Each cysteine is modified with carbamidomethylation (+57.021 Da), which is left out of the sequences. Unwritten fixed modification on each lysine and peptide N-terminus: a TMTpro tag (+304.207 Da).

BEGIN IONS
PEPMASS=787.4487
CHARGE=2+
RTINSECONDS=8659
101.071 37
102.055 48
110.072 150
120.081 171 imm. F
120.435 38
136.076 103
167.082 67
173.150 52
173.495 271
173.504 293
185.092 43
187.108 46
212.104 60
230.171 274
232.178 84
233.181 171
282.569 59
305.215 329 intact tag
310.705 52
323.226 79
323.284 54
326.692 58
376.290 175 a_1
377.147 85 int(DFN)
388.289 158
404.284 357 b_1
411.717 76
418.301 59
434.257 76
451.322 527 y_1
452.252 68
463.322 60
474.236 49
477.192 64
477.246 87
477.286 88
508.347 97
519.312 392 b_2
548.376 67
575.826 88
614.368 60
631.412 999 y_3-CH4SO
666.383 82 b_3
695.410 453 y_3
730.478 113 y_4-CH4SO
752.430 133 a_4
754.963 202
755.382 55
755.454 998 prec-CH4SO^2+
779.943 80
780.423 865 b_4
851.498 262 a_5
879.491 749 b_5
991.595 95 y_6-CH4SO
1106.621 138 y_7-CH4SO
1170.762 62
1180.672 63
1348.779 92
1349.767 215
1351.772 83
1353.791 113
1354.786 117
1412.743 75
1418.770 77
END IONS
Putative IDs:
* VDFNVPM[Oxidation]K | 99%
Modified residues: oxidation on M7
Monoisotopic mass: 1572.8831 Da
Precursor mass error: -0.2 ppm
Share of listed intensity explained: 61%
Bond coverage: 6 of 7
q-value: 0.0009
Precursor neutral mass: 1572.883 Da
Residues the ladder does not order: P6-M7

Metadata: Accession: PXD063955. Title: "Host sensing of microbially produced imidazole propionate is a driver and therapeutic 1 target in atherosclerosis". The specimen is from Mus musculus. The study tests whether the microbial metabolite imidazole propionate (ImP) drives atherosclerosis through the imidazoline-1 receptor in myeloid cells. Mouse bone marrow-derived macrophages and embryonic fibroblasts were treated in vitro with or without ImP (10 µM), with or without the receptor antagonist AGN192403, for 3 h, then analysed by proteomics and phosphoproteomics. Digestion protease: trypsin. Fragmentation by HCD; spectra measured on Orbitrap Fusion.